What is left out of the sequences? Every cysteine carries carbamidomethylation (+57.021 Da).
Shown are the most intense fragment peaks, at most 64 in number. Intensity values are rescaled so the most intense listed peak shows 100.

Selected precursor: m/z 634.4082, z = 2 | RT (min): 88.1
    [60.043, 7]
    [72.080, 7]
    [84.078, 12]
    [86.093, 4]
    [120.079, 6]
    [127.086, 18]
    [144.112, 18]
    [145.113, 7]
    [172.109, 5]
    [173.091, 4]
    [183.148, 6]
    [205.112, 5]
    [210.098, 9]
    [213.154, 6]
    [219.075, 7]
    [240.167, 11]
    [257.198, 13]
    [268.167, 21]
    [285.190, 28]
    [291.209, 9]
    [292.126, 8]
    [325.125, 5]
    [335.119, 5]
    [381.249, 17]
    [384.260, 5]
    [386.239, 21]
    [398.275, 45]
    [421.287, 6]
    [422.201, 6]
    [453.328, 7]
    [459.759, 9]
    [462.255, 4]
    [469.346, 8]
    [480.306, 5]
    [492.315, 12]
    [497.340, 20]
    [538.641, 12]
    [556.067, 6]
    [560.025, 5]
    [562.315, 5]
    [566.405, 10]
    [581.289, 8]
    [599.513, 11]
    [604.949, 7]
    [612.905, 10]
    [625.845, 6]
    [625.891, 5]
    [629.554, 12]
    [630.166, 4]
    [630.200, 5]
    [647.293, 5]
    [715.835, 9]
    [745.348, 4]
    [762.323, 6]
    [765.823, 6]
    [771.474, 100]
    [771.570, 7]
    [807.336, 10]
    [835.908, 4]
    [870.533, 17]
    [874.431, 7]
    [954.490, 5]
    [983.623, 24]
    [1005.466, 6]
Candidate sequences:
  K[+43.0058]LLVPLVSSLR (confidence 30%)
Observed mass: 1266.802 Da
Peak identities: S immonium (60.043) | V immonium (72.080) | a1 (144.112) | a2 (257.198) | b2-NH3 (268.167) | b2 (285.190) | b3-NH3 (381.249) | y7++ (386.239) | b3 (398.275) | a4 (469.346) | y9++ (492.315) | b4 (497.340) | precursor-NH3++ (625.891) | y7 (771.474) | y8 (870.533) | y9 (983.623)

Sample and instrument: Sample origin: Morus alba. Experimental condition: material: suspension culture cells; extract: total protein, phenol extraction, tryptic digest. enzyme=trypsin. Tandem mass spectra were obtained on 6550 iFunnel Q-TOF LC/MS by means of CID fragmentation.